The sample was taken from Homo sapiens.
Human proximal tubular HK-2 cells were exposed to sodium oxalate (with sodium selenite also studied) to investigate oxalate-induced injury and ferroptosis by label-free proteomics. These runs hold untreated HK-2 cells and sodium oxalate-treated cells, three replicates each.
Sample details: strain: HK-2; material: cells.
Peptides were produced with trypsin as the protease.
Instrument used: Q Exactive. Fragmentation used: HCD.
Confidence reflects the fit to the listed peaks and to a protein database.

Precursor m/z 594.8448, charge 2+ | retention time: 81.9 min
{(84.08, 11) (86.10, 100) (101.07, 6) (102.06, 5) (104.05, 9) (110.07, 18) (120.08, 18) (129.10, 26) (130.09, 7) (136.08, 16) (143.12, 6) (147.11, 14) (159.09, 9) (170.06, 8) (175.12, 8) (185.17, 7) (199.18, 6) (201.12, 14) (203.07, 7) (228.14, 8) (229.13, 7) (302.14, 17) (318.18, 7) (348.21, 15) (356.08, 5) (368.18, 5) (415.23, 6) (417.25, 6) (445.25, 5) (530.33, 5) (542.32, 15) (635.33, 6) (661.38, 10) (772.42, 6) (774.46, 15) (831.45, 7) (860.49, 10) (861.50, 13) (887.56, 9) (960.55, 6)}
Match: SDVIIMLVGNK
Est. probability: 99%
Other contenders: nothing close
PTMs: none | Share of listed intensity explained: 55% | Cleavages seen: 8 of 10 | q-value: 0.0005 | Measured neutral mass: 1187.675 Da | Cleavage: one end was not made by the enzyme | Order taken from the database: S1-D2, G9-N10
Fragment assignments:
{(84.08, 11)[imm K-NH3] (86.10, 100)[imm L/I] (101.07, 6)[?] (102.06, 5)[?] (104.05, 9)[imm M] (110.07, 18)[?] (120.08, 18)[?] (129.10, 26)[y1-H2O] (130.09, 7)[y1-NH3] (136.08, 16)[?] (143.12, 6)[?] (147.11, 14)[y1] (159.09, 9)[?] (170.06, 8)[?] (175.12, 8)[?] (185.17, 7)[?] (199.18, 6)[?] (201.12, 14)[?] (203.07, 7)[b2] (228.14, 8)[?] (229.13, 7)[?] (302.14, 17)[b3] (318.18, 7)[y3] (348.21, 15)[?] (356.08, 5)[?] (368.18, 5)[?] (415.23, 6)[b4] (417.25, 6)[y4] (445.25, 5)[?] (530.33, 5)[y5] (542.32, 15)[y10-H2O++] (635.33, 6)[?] (661.38, 10)[y6] (772.42, 6)[?] (774.46, 15)[y7] (831.45, 7)[?] (860.49, 10)[?] (861.50, 13)[?] (887.56, 9)[y8] (960.55, 6)[?]}